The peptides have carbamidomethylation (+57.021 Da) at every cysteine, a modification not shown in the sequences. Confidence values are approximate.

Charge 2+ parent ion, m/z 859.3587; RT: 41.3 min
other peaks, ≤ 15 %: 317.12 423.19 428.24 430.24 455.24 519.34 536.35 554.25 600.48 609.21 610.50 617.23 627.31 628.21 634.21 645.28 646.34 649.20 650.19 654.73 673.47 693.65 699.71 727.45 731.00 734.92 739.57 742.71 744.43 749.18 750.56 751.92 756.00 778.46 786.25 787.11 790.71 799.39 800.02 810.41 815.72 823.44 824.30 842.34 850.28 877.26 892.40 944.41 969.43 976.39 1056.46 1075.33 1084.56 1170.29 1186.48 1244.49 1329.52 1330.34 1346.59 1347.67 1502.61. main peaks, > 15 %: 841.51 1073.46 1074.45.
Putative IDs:
- SQGVCIPVQDCGCTH [99%]
PTMs: only the fixed ones; Formula: C67H108N22O25S3; Share of listed intensity explained: 65%; From protein: IgGFc-binding protein (FCGBP, Q9Y6R7); Protein's organism: Homo sapiens; Peptide ends: one end was not made by the enzyme
Fragment matches: y5 634.21 | y6 749.18 | y7 877.26 | y9 1073.46 | y10 1186.48 | y11 1346.59 | y13 1502.61 | y13++ 751.92 | b6 645.28 | b8 841.51 | b9 969.43 | b10 1084.56 | b11 1244.49 | y11-NH3 1329.52 | b6-H2O 627.31 | b8-H2O 823.44 | b6 M+1 646.34 | b8-H2O M+1 824.30 | b8 M+1 842.34 | y9 M+1 1074.45 | y11-NH3 M+1 1330.34 | y11 M+1 1347.67

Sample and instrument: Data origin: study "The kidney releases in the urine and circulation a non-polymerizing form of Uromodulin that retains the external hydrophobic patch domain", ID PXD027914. The sample under study is from Homo sapiens. Sample details: method: Orbitrap Fusion Lumos, chymotrypsin digest, CID. Protein digestion was performed with chymotrypsin. How were the ions fragmented? By CID. Expect fragment mass errors of up to 0.5 m/z.